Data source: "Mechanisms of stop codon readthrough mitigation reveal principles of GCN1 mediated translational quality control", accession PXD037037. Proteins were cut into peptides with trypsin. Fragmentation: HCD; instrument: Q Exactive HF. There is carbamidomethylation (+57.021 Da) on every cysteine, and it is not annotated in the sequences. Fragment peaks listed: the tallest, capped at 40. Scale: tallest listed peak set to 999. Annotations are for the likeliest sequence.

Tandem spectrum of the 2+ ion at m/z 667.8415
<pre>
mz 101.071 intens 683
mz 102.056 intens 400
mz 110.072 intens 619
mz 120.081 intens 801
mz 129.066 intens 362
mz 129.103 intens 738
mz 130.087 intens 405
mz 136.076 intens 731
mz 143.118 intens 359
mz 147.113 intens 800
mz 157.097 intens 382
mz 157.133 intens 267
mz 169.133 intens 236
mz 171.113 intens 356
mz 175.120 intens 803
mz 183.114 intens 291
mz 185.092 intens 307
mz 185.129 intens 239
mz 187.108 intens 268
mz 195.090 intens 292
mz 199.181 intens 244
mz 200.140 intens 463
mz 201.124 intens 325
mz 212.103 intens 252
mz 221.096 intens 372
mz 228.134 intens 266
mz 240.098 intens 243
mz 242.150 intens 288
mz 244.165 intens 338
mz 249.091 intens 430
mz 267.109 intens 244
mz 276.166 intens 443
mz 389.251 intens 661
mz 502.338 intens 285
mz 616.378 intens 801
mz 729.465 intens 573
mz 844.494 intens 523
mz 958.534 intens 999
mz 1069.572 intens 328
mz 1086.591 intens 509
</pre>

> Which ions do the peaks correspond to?
| m/z | ion |
|---|---|
| 101.071 | immonium Q |
| 175.120 | y1 |
| 185.092 | b2-CH4SO |
| 221.096 | a2 |
| 249.091 | b2 |
| 276.166 | y2 |
| 389.251 | y3 |
| 502.338 | y4 |
| 616.378 | y5 |
| 729.465 | y6 |
| 844.494 | y7 |
| 958.534 | y8 |
| 1069.572 | y9-NH3 |
| 1086.591 | y9 |

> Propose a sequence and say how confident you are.
* M[Oxidation]TQNDINILTR, very strong

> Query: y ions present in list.
y1, y2, y3, y4, y5, y6, y7, y8 and y9.